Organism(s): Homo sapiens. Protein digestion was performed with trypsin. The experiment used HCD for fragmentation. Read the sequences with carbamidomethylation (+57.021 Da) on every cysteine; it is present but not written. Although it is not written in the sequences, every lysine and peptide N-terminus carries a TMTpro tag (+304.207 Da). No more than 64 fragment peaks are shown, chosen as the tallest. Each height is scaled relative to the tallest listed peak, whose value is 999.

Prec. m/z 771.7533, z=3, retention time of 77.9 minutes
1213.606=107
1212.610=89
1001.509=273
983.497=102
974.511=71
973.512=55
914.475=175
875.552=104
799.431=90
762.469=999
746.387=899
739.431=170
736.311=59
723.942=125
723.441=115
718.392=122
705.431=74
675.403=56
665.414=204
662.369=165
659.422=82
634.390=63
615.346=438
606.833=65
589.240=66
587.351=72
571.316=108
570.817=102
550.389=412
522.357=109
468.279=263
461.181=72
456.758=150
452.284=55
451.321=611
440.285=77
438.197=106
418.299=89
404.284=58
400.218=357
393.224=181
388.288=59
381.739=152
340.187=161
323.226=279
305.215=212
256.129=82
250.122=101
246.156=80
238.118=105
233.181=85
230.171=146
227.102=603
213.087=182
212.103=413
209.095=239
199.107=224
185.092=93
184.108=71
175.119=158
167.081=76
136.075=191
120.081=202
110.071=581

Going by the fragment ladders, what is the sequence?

Neutral precursor mass: 2312.238 Da, from m/z 771.7533 at charge 3+.

Reading from the C-terminal end, the y series starts at water plus a proton (19.018):
y1 451.321: +432.303 = K(+304.21)
y2 550.389: +99.068 = V
y3 665.414: +115.025 = D
y4 762.469: +97.055 = P
y5 875.552: +113.083 = L/I
From the last y ion to the intact peptide (MH+): 1437.69 = residues left unassigned

b series, reading in from the N-terminus, initial value a proton (1.007):
b1 468.279: +467.272 = Y with the terminal +304.21
b2 615.346: +147.067 = F
b3 746.387: +131.041 = M
b5 914.475: +168.088 = perhaps A + P (order unknown)
b6 1001.509: +87.034 = S
b8 1212.610: +211.101 = perhaps N + P (order unknown)

Joining the ladders at b 1212.610 and y 875.552: 226.09 = perhaps E + P (order unknown)

The steps fix YFM[168.088]S[211.101][226.09]LPDVK, where a mass stands for residues that they leave open. Each L may be isoleucine.

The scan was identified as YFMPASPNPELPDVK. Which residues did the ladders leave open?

168.088 = PA (calculated 168.090)
211.101 = PN (calculated 211.096)
226.09 = PE (calculated 226.095)
Calculated mass 2312.237 Da; observed 2312.238 Da.

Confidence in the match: 99%
Fragment matches: immonium F at 120.08 | immonium Y at 136.08 | internal SP-H2O at 167.08 | internal PN-CO at 184.11 | internal SP at 185.09 | internal PE-CO at 199.11 | internal PN at 212.10 | internal PD at 213.09 | internal PE at 227.10 | internal PAS-H2O at 238.12 | internal PAS at 256.13 | intact tag at 305.22 | internal PEL at 340.19 | y4++ at 381.74 | internal PNPE at 438.20 | a1+ at 440.29 | y1+ at 451.32 | b1+ at 468.28 | y2+ at 550.39 | a2+ at 587.35 | b2+ at 615.35 | y3+ at 665.41 | a3+ at 718.39 | b3+ at 746.39 | y4+ at 762.47 | y5+ at 875.55 | b5+ at 914.48 | a6+ at 973.51 | b6-H2O+ at 983.50 | b6+ at 1001.51 | b8+ at 1212.61 | b8+ isotope at 1213.61